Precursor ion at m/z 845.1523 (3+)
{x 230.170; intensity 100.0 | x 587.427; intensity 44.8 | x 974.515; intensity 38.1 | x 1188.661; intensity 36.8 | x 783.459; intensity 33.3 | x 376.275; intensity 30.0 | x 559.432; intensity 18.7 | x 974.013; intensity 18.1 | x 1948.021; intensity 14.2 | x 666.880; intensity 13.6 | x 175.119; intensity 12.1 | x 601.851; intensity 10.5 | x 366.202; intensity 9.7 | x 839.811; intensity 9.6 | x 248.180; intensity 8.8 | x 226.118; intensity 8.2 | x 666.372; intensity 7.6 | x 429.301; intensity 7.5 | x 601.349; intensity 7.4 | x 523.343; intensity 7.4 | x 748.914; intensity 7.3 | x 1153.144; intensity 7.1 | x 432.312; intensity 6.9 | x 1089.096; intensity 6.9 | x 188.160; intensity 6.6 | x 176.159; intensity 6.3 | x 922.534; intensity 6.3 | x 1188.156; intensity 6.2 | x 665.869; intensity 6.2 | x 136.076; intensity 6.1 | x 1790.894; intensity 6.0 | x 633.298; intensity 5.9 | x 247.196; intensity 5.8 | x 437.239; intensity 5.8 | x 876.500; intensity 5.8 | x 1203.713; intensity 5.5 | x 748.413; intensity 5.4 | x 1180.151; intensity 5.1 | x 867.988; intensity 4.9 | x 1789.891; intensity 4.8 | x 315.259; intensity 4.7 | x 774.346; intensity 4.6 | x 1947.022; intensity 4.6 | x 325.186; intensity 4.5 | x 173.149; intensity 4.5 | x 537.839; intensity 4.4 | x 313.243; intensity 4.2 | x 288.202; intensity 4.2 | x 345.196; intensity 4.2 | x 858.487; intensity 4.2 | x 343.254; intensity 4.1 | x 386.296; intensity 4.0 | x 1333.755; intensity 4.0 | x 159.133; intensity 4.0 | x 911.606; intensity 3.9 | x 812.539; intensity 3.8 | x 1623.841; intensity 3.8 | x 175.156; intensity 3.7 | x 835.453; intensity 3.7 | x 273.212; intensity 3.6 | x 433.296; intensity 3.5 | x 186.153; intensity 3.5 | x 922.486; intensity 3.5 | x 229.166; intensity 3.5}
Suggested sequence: (+229.16)-K(+229.16)PQVYEEYVRPYFK(+229.16)
How sure: confident, 99%
Molecular formula: C113[13C]12H188N23[15N]3O29
Intensity explained: 59%
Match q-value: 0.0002
From protein: Uncharacterized protein, isoform D (Dmel\CG31974, M9PDQ9)
Species: Drosophila melanogaster
Stretches of unproven order: P2-Q3, V9-R10, P11-Y12
Peak labels:
- imm Y, 136.08
- intact tag, 230.17
- internal PQV, 325.19
- y1, 376.28
- y2, 523.34
- b5^2+, 537.84
- a1, 559.43
- b1, 587.43
- y7^2+, 601.35
- y7^2+ isotope, 601.85
- y8^2+, 665.87
- y8^2+ isotope, 666.37
- b7^2+, 666.88
- b8^2+, 748.41
- b8^2+ isotope, 748.91
- y4, 783.46
- b3, 812.54
- b4, 911.61
- y5-NH3, 922.53
- y13^2+, 974.01
- y13^2+ isotope, 974.52
- b6, 1203.71
- y13, 1947.02

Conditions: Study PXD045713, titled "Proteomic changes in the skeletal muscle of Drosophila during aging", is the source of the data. Sampled organism(s): Drosophila melanogaster. enzyme=trypsin. Fragmentation by HCD; spectra measured on Orbitrap Fusion.